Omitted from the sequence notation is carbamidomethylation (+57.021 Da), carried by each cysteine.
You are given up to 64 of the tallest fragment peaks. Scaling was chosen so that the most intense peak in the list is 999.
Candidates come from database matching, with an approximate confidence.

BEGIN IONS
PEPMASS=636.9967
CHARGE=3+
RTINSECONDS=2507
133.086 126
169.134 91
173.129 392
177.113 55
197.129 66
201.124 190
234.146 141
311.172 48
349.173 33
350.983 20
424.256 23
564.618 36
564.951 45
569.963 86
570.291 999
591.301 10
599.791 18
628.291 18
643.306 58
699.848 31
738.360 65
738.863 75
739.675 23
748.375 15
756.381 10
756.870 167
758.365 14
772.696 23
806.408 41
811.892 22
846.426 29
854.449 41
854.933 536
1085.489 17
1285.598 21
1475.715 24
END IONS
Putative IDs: {"TVPVNLSLNQDHLEN[Deamidated]SK": "99%"}
Calculated monoisotopic mass: 1907.9589 Da | Matched intensity: 81% | Protein: Grainyhead-like protein 2 homolog (GRHL2, Q6ISB3) | Protein positions: 119-135 | Order not shown by the fragments: T1-V2, N9-H12, L13-E14, S16-K17
Ion assignments: int(VP-CO) (169.13), a2 (173.13), int(VP) (197.13), b2 (201.12), y2 (234.15), int(PVN) (311.17), y3 (349.17), int(PVNL) (424.26), y15^3+ (570.29), y5 (591.30), y10^2+ (599.79), y11^2+ (643.31), y12^2+ (699.85), y13^2+ (756.87), y14^2+ (806.41), y15-NH3^2+ (846.43), y15^2+ (854.93), y9 (1085.49), y11 (1285.60)

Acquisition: The origin of the sample is Homo sapiens. enzyme=trypsin. Fragmentation technique: HCD.